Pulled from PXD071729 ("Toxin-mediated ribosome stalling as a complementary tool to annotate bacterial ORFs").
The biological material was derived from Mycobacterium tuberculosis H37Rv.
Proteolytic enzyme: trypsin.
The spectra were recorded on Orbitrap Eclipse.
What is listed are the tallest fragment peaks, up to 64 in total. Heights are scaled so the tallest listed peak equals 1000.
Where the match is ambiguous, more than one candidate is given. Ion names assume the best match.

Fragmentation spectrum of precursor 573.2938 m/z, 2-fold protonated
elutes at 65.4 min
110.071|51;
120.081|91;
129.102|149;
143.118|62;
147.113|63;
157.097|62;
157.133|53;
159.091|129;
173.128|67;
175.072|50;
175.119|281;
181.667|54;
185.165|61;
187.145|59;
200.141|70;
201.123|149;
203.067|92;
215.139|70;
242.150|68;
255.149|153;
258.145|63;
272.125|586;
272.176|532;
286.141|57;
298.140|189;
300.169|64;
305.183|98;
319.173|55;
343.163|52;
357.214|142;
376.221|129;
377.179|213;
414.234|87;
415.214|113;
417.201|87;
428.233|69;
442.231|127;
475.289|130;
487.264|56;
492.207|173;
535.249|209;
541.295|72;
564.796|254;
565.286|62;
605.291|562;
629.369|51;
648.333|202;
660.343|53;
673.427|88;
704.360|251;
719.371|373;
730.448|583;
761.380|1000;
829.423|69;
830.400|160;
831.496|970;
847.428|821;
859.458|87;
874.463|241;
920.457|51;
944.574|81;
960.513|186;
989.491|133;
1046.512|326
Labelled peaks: a2 (129.102); b2 (157.097); y1 (175.119); b3 (272.125); int. GDL (286.141); int. GDLG (343.163); y3 (377.179); a5 (414.234); b5 (442.231); y4 (492.207); b6 (541.295); y5 (605.291); y6 (704.360); y7 (761.380); y8 (874.463); y9 (989.491); y10 (1046.512)
Top hit: VGDLGVLDSDR
Est. probability: 0.99
Modified residues: none
Formula: C47H80N14O19
Calculated mass: 1144.5724 Da
Matched intensity: 37%
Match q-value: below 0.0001
Protein: Sensor histidine kinase PdtaS (pdtaS, P9WGL5)
Residues: 385-395
Species: Mycobacterium tuberculosis
Order taken from the database: S9-D10
Probable co-eluting peptide: WIQALSEGSR (2+), giving b2 (300.169); y3 (319.173); b3 (428.233); y5 (535.249); y6 (648.333); y7 (719.371); y8 (847.428); y9 (960.513)